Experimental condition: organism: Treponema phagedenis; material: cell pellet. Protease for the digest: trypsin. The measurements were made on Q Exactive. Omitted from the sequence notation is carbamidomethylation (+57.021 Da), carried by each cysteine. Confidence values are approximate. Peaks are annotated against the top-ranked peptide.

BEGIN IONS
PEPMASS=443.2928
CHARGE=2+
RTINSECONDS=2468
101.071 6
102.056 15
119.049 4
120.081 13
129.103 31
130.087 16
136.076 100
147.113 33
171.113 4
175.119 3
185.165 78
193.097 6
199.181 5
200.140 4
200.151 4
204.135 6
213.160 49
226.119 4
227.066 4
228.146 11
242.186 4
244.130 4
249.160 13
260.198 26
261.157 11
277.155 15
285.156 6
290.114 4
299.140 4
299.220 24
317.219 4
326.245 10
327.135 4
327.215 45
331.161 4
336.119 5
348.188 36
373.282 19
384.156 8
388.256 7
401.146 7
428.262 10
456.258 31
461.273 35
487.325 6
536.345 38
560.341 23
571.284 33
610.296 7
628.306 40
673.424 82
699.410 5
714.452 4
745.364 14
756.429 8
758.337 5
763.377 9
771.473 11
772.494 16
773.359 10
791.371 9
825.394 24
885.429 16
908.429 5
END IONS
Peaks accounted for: 129.103 is y1-18 | 130.087 is y1-17 | 147.113 is y1 | 185.165 is a2 | 213.160 is b2 | 244.130 is y2-17 | 261.157 is y2 | 326.245 is b3 | 331.161 is y3-17 | 348.188 is y3 | 461.273 is y4 | 560.341 is y5 | 673.424 is y6 | 772.494 is y7
Proposed peptide: IVLVISNK (0.99)
Modifications: none
Chemical formula: C41H76N10O11
Calculated mass: 884.5695 Da
Bonds covered: 7 of 7
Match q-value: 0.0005
Protein match: Phosphoribosylglycinamide formyltransferase (purN, A0A0B7GRV5)
Measured neutral mass: 884.571 Da
Order not shown by the fragments: none
Probably mixed in: RAVEDGYYLLK/3 at m/z 442.91, with 228.146 is b2 | 260.198 is y2 | 327.215 is b3 | 373.282 is y3 | 456.258 is b4 | 536.345 is y4 | 571.284 is b5 | 628.306 is b6 | 699.410 is y5 | 756.429 is y6 | 791.371 is b7